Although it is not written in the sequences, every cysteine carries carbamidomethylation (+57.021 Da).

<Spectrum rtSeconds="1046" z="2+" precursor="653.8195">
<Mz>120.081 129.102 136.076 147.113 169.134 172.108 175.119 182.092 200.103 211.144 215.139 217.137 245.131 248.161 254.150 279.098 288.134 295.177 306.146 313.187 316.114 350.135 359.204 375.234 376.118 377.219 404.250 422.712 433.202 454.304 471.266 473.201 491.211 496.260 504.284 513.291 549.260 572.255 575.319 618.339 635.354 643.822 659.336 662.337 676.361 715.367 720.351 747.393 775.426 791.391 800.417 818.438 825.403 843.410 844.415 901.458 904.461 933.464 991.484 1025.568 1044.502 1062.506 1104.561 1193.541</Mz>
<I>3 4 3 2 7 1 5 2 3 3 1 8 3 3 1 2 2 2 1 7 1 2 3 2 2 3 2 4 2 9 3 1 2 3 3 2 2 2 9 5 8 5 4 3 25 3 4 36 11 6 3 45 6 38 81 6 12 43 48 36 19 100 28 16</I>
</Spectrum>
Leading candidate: LMEDAATAEISR [99%]
Mods: none
Elemental formula: C53H91N15O21S
Calculated monoisotopic mass: 1305.6235 Da
Share of listed intensity explained: 46%
Bonds covered: 10 of 11
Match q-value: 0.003
From protein: malate synthase (PPAR00522_LOCUS13351, A0A7S0V1W2)
Location: 470-481
Measured neutral mass: 1305.624 Da
Specificity: one end was not made by the enzyme
Stretches of unproven order: I10-S11
Ion assignments: 175.119 is y1; 217.137 is a2; 245.131 is b2; 316.114 is internal EDA; 375.234 is y3; 376.118 is internal MED; 504.284 is y4; 575.319 is y5; 659.336 is y6-NH3; 676.361 is y6; 747.393 is y7; 800.417 is y8-H2O; 818.438 is y8; 933.464 is y9; 1044.502 is y10-H2O; 1062.506 is y10; 1193.541 is y11

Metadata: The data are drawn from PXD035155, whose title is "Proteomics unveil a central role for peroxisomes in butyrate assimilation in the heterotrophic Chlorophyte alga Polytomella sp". The sample comes from Polytomella sp. SAG 198.80. Recorded for this sample: strain: SAG 198.80; material: cells; medium: HBP medium with butyrate (1 gC/L); time: exponential growth phase. Protein digestion was performed with trypsin. Tandem mass spectra were obtained on Q Exactive HF.